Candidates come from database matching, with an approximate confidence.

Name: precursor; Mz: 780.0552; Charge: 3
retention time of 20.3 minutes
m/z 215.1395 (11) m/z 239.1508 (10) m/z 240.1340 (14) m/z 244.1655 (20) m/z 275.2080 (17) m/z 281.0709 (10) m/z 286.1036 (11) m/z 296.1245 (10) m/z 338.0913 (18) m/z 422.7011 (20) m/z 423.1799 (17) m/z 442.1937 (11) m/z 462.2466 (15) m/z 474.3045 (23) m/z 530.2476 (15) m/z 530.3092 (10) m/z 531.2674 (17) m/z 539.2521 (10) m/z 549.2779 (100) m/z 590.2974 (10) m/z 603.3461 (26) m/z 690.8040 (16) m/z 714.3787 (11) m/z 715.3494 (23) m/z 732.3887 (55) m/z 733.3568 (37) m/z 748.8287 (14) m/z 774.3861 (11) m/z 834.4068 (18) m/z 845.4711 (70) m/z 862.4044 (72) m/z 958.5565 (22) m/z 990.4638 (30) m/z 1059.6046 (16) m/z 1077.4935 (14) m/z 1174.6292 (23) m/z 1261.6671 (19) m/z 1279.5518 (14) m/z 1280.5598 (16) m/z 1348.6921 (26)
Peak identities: y2 275.2080 | y4 474.3045 | y5 603.3461 | y6 732.3887 | y7 845.4711 | y8 958.5565 | y9 1059.6046 | y9^2 530.3092 | y10 1174.6292 | y11 1261.6671 | y12 1348.6921 | b4 462.2466 | b5 549.2779 | b7 733.3568 | b8 862.4044 | b9 990.4638 | b10 1077.4935 | b10^2 539.2521 | b12 1279.5518 | b13^2 690.8040 | y6-H2O 714.3787 | b5-H2O 531.2674 | b7-H2O 715.3494 | b8-H2O^2 422.7011 | b10-H2O^2 530.2476 | a8 834.4068 | prec-NH3^3 774.3861 | int TL 215.1395 | int PSEQ 442.1937 | b12 13C 1280.5598
Plausible peptides:
#1 RFSASPSEQSSDTLIEEAQKK, probability 0.99
PTMs: none; Molecular formula: C98H160N28O38; Theoretical neutral mass: 2337.1448 Da; Species: Aliivibrio salmonicida; Measured neutral mass: 2337.144 Da; Residues the ladder does not order: R1-A4, P6-S7, A18-Q19

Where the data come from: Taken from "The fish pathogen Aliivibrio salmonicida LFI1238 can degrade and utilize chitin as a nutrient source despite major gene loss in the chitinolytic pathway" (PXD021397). Material from Aliivibrio salmonicida LFI1238 was analysed. Experimental condition: strain: LFI1238; medium: minimal medium with 1% beta-chitin as sole carbon source; time: mid-exponential phase. The proteins were cleaved with trypsin. How were the spectra acquired? On Q Exactive, using HCD.